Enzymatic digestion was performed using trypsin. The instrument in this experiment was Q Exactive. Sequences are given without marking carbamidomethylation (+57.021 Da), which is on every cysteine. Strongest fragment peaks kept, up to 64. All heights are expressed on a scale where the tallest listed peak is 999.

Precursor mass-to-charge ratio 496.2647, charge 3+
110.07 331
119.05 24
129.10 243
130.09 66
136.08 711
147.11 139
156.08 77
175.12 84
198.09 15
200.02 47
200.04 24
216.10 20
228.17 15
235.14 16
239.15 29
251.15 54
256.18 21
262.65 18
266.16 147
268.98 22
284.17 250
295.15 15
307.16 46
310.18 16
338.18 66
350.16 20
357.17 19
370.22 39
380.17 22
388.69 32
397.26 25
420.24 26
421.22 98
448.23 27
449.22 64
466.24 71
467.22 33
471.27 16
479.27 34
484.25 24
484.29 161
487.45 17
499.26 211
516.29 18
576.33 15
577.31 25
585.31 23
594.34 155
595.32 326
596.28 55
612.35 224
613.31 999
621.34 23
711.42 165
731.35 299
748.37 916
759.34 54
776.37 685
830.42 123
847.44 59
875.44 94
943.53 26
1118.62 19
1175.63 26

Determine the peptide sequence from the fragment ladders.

A precursor at m/z 496.2647 with charge 3+ means a neutral mass of 1485.772 Da.

y fragments, read from the C-terminus, starting with one water and one proton (19.018):
y1 147.11: +128.09 = K
y2 284.17: +137.06 = H
y3 397.26: +113.09 = L/I
y4 484.29: +87.03 = S
y5 612.35: +128.06 = Q
y6 711.42: +99.07 = V
Delta mass, final y ion to intact peptide (MH+): 775.36 = an open gap

b ions, from the N-terminus, starting at a proton (1.007):
b2 256.18: +255.17 = perhaps R + V (order unknown)
b3 370.22: +114.04 = N
b4 499.26: +129.04 = E
b5 613.31: +114.05 = N
b6 776.37: +163.06 = Y
b7 875.44: +99.07 = V

That gives {255.17}NENYVQSLHK; these steps do not settle the rest. L stands for leucine or isoleucine, which have the same mass.

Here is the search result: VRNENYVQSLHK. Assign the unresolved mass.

The gap of 255.17 is VR, calculated 255.170.
The whole peptide comes to 1485.769 Da, against 1485.772 measured.

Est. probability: 0.99
Assignments:
147.11 y1
284.17 y2
397.26 y3
484.29 y4
612.35 y5
711.42 y6
256.18 b2
370.22 b3
499.26 b4
613.31 b5
307.16 b5²⁺
776.37 b6
388.69 b6²⁺
875.44 b7
129.10 y1-H2O
130.09 y1-NH3
266.16 y2-H2O
594.34 y5-H2O
595.32 y5-NH3
239.15 b2-NH3
596.28 b5-NH3
759.34 b6-NH3
380.17 b6-NH3²⁺
471.27 a4
585.31 a5
748.37 a6
847.44 a7
198.09 QS-H2O internal
216.10 QS internal
251.15 LH internal
338.18 SLH internal
466.24 QSLH internal
110.07 Imm-H
136.08 Imm-Y